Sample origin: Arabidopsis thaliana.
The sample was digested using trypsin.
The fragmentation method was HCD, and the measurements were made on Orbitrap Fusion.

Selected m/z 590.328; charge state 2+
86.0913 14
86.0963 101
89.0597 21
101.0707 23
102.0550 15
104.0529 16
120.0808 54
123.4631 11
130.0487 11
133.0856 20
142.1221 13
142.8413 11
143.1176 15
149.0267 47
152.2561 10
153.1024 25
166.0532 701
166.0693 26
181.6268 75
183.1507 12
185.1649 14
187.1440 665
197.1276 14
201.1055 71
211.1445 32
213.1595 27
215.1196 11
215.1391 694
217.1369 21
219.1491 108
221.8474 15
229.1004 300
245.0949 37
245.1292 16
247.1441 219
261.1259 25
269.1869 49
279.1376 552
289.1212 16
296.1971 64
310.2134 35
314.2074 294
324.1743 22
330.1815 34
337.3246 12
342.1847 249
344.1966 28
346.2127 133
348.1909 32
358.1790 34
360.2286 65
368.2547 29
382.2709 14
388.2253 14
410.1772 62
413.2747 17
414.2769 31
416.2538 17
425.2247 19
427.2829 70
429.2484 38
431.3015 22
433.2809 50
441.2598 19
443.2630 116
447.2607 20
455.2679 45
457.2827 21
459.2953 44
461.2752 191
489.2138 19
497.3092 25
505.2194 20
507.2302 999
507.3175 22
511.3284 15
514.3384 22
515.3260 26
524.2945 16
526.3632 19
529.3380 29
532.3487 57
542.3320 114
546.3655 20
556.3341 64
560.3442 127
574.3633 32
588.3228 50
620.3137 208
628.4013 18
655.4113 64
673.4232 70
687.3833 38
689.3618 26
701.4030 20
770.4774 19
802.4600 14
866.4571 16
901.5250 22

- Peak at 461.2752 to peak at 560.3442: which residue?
  The residue matching the gap of 99.0690 is valine (V), residue mass 99.0684.

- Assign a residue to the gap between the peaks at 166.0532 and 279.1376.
  The gap equals 113.0844 and corresponds to leucine or isoleucine (L/I), which has a residue mass of 113.0841.

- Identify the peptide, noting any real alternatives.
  {"TLVFVLPMIM[+15.9949]": 0.99}

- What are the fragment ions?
  immonium L/I	86.0963
y1-CH4SO	102.0550
immonium M	104.0529
immonium F	120.0808
y1	166.0532
internal LP-CO	183.1507
internal LV-CO	185.1649
a2	187.1440
b2-H2O	197.1276
internal PM-CO	201.1055
internal LP	211.1445
internal LV	213.1595
b2	215.1391
internal VF-CO	219.1491
internal PM	229.1004
internal VF	247.1441
y2-H2O	261.1259
y2	279.1376
b3-H2O	296.1971
internal VLP	310.2134
b3	314.2074
internal LPM	342.1847
internal VFV	346.2127
internal LVF	360.2286
y3	410.1772
a4	433.2809
b4-H2O	443.2630
internal LPMI	455.2679
internal FVLP	457.2827
internal LVFV	459.2953
b4	461.2752
y4	507.2302
a5	532.3487
b5-H2O	542.3320
b5	560.3442
y5	620.3137
b6-H2O	655.4113
b6	673.4232
b7	770.4774
y7	866.4571
b8	901.5250

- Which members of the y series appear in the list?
  y1, y2, y3, y4, y5 and y7.